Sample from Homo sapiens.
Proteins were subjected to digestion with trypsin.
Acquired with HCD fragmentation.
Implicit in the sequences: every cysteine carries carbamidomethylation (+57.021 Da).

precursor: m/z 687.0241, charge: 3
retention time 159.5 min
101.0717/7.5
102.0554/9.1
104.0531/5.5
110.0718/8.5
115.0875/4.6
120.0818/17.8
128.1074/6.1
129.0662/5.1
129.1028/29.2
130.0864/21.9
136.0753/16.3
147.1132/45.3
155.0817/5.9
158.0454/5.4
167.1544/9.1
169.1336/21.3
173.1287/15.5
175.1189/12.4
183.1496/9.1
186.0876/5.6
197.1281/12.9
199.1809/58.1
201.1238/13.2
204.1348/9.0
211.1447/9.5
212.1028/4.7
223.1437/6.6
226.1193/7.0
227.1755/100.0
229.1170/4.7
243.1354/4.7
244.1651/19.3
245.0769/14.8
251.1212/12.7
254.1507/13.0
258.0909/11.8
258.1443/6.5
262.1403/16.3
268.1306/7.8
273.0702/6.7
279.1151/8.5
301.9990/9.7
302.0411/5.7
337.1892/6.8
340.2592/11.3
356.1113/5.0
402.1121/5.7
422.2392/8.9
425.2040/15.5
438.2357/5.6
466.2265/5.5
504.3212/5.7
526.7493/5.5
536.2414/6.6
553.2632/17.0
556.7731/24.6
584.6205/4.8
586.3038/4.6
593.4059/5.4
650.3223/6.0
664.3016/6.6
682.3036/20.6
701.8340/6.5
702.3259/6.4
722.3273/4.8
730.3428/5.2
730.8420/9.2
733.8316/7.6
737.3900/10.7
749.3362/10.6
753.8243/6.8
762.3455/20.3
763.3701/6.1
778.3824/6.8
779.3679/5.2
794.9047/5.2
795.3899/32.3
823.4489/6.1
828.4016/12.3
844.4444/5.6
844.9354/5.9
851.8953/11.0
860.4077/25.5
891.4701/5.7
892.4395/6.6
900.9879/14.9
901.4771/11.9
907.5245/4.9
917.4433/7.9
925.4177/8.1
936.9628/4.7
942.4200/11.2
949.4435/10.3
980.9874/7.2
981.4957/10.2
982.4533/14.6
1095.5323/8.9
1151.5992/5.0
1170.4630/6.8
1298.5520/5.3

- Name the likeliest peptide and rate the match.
  LILPVGPAGGNQM[+15.9949]LEQYDK
Chance of being right: 99%

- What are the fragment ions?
  101.0717 imm(Q), 102.0554 imm(E), 104.0531 imm(M), 129.0662 int. AG, 129.1028 y1-H2O, 130.0864 y1-NH3, 136.0753 imm(Y), 147.1132 y1, 155.0817 int. GP, 169.1336 int. PV-CO, 183.1496 int. LP-CO, 186.0876 int. AGG, 197.1281 int. PV, 199.1809 a2, 211.1447 int. LP, 226.1193 int. GPA, 227.1755 b2, 243.1354 int. LE, 254.1507 int. PVG, 262.1403 y2, 268.1306 y4-H2O++, 340.2592 b3, 422.2392 int. PVGPA, 425.2040 y3, 536.2414 y4-NH3, 553.2632 y4, 593.4059 b6, 664.3016 y5-H2O, 682.3036 y5, 701.8340 y13-CH4SO++, 730.3428 y14-CH4SO++, 730.8420 y14-CH4SO++ M+1, 733.8316 y13++, 753.8243 y14-NH3++, 762.3455 y14++, 795.3899 y6, 828.4016 y16-CH4SO++, 851.8953 y16-NH3++, 860.4077 y16++, 942.4200 y7